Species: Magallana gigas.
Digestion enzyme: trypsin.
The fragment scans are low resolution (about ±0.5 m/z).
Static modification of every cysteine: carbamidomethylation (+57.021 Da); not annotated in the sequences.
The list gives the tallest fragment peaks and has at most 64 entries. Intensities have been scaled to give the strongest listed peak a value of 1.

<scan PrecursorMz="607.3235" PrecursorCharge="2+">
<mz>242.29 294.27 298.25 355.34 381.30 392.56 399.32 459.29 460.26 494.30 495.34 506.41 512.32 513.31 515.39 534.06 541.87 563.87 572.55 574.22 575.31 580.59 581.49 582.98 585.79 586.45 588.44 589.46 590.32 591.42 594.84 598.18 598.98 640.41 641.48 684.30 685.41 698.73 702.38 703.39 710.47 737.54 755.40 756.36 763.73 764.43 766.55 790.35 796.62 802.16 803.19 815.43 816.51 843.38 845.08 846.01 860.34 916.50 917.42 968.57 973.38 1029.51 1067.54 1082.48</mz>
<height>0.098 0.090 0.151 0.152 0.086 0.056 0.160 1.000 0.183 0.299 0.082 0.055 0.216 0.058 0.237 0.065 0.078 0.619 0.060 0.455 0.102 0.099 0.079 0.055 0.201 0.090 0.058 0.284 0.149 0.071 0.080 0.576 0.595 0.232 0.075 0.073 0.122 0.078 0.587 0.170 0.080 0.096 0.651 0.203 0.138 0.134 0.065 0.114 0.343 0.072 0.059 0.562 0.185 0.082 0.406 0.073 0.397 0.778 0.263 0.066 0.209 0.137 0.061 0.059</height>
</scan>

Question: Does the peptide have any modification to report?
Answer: No, there is none to report.

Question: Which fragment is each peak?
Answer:
459.29  y4
574.22  y5
702.38  y6
815.43  y7
916.50  y8
1029.51  y9
515.39  y9++
563.87  y10++
298.25  b3
399.32  b4
512.32  b5
640.41  b6
755.40  b7
1067.54  b10
684.30  y6-H2O
506.41  y9-H2O++
381.30  b4-H2O
494.30  b5-H2O
598.18  precursor-H2O++
460.26  y4 13C
495.34  b5-H2O 13C
513.31  b5 13C
575.31  y5 13C
641.48  b6 13C
703.39  y6 13C
756.36  b7 13C
816.51  y7 13C
917.42  y8 13C

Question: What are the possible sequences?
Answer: SPITLQDPNTK, probability 99%

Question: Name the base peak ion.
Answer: It is y4 at m/z 459.29: the last 4 residues (PNTK), charge 1+.

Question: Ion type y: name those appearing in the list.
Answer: y4, y5, y6, y7, y8, y9 and y10.